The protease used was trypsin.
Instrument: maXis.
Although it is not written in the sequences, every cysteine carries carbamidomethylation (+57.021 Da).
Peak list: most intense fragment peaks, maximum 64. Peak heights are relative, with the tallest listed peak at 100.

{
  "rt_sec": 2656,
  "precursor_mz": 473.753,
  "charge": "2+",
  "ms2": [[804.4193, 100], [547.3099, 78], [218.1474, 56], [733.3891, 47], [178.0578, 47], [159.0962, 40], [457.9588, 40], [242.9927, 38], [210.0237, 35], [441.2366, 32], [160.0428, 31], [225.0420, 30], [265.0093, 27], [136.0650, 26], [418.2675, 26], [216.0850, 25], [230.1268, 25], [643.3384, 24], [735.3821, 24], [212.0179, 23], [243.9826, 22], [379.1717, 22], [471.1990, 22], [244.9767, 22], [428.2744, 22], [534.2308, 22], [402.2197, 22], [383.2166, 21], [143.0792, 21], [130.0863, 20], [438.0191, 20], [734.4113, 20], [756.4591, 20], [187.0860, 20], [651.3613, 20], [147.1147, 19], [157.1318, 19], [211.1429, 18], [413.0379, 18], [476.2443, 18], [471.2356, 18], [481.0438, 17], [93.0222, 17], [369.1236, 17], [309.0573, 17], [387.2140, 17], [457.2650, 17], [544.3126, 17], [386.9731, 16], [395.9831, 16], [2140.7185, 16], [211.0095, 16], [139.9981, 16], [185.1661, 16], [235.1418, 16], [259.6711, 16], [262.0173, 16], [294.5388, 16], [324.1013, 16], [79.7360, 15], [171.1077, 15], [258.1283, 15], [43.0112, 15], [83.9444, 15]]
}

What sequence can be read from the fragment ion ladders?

The uncharged mass of the precursor at m/z 473.753 (2+) is 945.491 Da.

From a start of water plus a proton (19.018), the y ions read from the C-terminal end:
y1 147.1147: +128.0969 = K
y2 218.1474: +71.0327 = A
y4 418.2675: +200.1201 = a gap that fits L/I + S, or T + V (order open)
y5 547.3099: +129.0424 = E
y6 733.3891: +186.0792 = W
y7 804.4193: +71.0302 = A
From the final y ion to the full peptide (MH+): 142.08 = maybe A + A

Partial sequence: [gap 142.08]AWE[gap 200.1201]AK.

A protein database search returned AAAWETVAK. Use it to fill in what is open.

The gap of 142.08 is AA, calculated 142.074.
The gap of 200.1201 is TV, calculated 200.116.
Its calculated mass is 945.492 Da, and the precursor gives 945.491.

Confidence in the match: 99%
Annotation:
- y7+, 804.4193
- y5+, 547.3099
- y2+, 218.1474
- y6+, 733.3891
- y4+, 418.2675
- b2+, 143.0792
- y1-NH3+, 130.0863
- y1+, 147.1147